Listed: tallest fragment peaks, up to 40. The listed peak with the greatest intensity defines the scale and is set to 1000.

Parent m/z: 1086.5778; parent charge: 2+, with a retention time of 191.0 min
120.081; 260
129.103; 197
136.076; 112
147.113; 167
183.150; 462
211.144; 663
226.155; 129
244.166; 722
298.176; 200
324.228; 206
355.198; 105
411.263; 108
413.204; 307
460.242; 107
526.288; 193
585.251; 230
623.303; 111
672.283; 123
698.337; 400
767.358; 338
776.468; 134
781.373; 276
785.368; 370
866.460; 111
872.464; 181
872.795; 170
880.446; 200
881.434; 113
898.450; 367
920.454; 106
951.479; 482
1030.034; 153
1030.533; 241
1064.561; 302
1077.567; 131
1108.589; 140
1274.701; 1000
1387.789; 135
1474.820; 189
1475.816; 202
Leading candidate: IPLSDGN(deam)SIPIIGLGTYSEPK
Probability: 0.99
Runners-up: nothing close
PTMs: deamidation on N7 | Calculated mass: 2171.1362 Da | Intensity explained: 88% | Backbone bonds with an ion: 15 of 20 | Source protein: Aldo-keto reductase family 1 member D1 (AKR1D1, P51857) | Residues: 10-30 | Measured neutral mass: 2171.141 Da
Assigned peaks: 147.113 = y1; 244.166 = y2; 460.242 = y4; 623.303 = y5; 781.373 = y7; 951.479 = y9; 1064.561 = y10; 1274.701 = y12; 1387.789 = y13; 1474.820 = y14; 1030.034 = y20(2+); 211.144 = b2; 324.228 = b3; 411.263 = b4; 526.288 = b5; 698.337 = b7; 785.368 = b8; 898.450 = b9; 1108.589 = b11; 129.103 = y1-H2O; 226.155 = y2-H2O; 355.198 = y3-H2O; 767.358 = b8-H2O; 880.446 = b9-H2O; 183.150 = a2; 1077.567 = parent-H2O(2+); 298.176 = int. PLS; 413.204 = int. PLSD; 585.251 = int. PLSDGN(deam); 136.076 = Imm-Y; 1030.533 = y20(2+) 13C; 1475.816 = y14 13C

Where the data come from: Derived from Homo sapiens. Sample conditions: method: Q Exactive, LC-MS/MS. The proteins had been digested by trypsin. The fragmentation method was HCD.